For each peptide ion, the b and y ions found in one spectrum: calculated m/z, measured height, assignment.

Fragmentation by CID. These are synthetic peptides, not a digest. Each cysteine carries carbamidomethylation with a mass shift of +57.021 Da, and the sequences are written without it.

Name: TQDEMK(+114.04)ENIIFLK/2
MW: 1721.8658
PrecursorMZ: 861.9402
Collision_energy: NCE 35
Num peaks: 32
260.20 6 y2
345.14 10 b3
374.24 3 y6^2
407.27 55 y3
438.76 2 y7^2
474.18 8 b4
488.71 4 b7^2
520.35 60 y4
545.73 3 b8^2
559.83 4 y8^2
602.27 10 b9^2
605.22 7 b5
625.35 9 y9^2
633.43 33 y5
658.81 7 b10^2
689.87 3 y10^2
732.35 31 b11^2
747.48 100 y6
788.89 8 b12^2
811.42 7 y12^2
847.36 25 b6
876.52 45 y7
976.40 15 b7
1090.45 9 b8
1118.66 47 y8
1203.53 27 b9
1249.70 31 y9
1316.62 47 b10
1378.74 18 y10
1463.68 23 b11
1493.77 38 y11
1576.77 15 b12

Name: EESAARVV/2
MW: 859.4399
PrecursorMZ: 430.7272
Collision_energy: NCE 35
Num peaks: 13
217.15 22 y2
259.09 13 b2
301.68 37 y6^2
346.12 2 b3
372.19 11 b7^2
373.26 95 y3
417.16 2 b4
444.29 100 y4
488.20 1 b5
515.33 17 y5
602.36 38 y6
644.30 3 b6
743.37 4 b7

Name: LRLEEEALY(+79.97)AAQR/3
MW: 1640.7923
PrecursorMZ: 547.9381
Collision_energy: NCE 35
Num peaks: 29
175.12 8 y1
270.19 1 b2
303.18 23 y2
344.64 5 y5^2
374.21 36 y3
383.28 1 b3
385.71 6 b6^2
401.19 66 y6^2
421.22 47 b7^2
436.70 31 y7^2
445.25 50 y4
477.77 90 b8^2
501.23 5 y8^2
512.32 6 b4
565.75 1 y9^2
599.28 86 b9^2
630.27 2 y10^2
634.80 63 b10^2
641.36 7 b5
670.32 42 b11^2
686.81 3 y11^2
688.28 100 y5
734.35 21 b12^2
770.40 17 b6
801.37 21 y6
841.44 62 b7
872.40 3 y7
954.53 8 b8
1197.56 1 b9

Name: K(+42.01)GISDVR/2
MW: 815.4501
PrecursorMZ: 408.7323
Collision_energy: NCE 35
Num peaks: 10
175.12 2 y1
228.13 7 b2
274.19 100 y2
341.22 20 b3
389.21 3 y3
428.25 1 b4
476.25 18 y4
543.28 71 b5
589.33 12 y5
646.35 7 y6

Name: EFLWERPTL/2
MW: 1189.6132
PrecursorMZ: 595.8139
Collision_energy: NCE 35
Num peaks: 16
277.12 18 b2
330.20 29 y3
390.20 12 b3
401.22 15 y6^2
457.76 15 y7^2
479.74 9 b7^2
486.30 62 y4
530.27 100 b8^2
531.29 41 y8^2
576.28 9 b4
615.35 65 y5
705.32 3 b5
801.43 41 y6
861.43 15 b6
914.51 21 y7
1059.53 6 b8

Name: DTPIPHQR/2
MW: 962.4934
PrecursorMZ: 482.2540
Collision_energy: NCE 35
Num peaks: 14
217.08 4 b2
269.15 7 y4^2
303.18 2 y2
314.13 5 b3
325.69 1 y5^2
374.22 100 y6^2
424.74 56 y7^2
427.22 19 b4
440.24 2 y3
537.29 89 y4
650.37 4 y5
661.33 2 b6
747.43 18 y6
789.39 2 b7

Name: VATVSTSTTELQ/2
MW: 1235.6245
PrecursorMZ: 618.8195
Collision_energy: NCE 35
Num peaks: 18
260.16 36 y2
272.16 12 b3
371.23 27 b4
389.20 15 y3
458.26 12 b5
490.25 55 y4
559.31 42 b6
591.30 55 y5
646.34 15 b7
678.33 88 y6
747.39 27 b8
779.38 30 y7
848.44 21 b9
866.41 76 y8
965.48 18 y9
977.48 64 b10
1066.53 3 y10
1090.56 100 b11

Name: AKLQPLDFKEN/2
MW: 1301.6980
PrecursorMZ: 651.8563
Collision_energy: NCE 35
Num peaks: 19
200.14 6 b2
262.10 2 y2
313.22 7 b3
326.21 2 b6^2
390.20 8 y3
441.28 17 b4
495.75 1 y8^2
521.31 5 b9^2
537.27 44 y4
538.33 10 b5
585.83 36 b10^2
616.34 7 y10^2
765.38 2 y6
766.45 45 b7
862.43 100 y7
913.51 8 b8
990.49 5 y8
1041.61 14 b9
1103.57 20 y9

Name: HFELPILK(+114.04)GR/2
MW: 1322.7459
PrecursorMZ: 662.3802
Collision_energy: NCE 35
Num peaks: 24
232.14 2 y2
285.13 37 b2
369.20 1 b6^2
399.25 6 y6^2
414.18 15 b3
425.74 3 b7^2
455.80 5 y7^2
474.28 7 y3
520.32 1 y8^2
527.26 40 b4
546.81 1 b8^2
575.32 4 b9^2
587.36 12 y4
593.85 14 y9^2
624.31 4 b5
700.45 4 y5
737.40 3 b6
797.50 100 y6
850.48 4 b7
910.58 30 y7
1039.63 55 y8
1092.62 3 b8
1149.64 5 b9
1186.69 15 y9

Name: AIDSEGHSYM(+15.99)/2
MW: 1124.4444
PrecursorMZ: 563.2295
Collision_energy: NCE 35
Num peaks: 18
166.05 8 y1
185.13 16 b2
300.16 14 b3
329.12 5 y2
387.19 5 b4
413.66 1 y7^2
416.15 5 y3
471.17 23 y8^2
480.71 2 b9^2
516.23 10 b5
527.71 8 y9^2
610.23 38 y5
710.31 7 b7
739.27 13 y6
797.34 5 b8
826.30 29 y7
941.33 100 y8
960.41 39 b9

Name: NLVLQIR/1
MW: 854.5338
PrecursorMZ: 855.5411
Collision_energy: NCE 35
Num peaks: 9
288.20 10 y2
327.20 100 b3
416.26 9 y3
440.29 38 b4
529.35 21 y4
568.35 47 b5
628.41 16 y5
681.43 50 b6
741.50 23 y6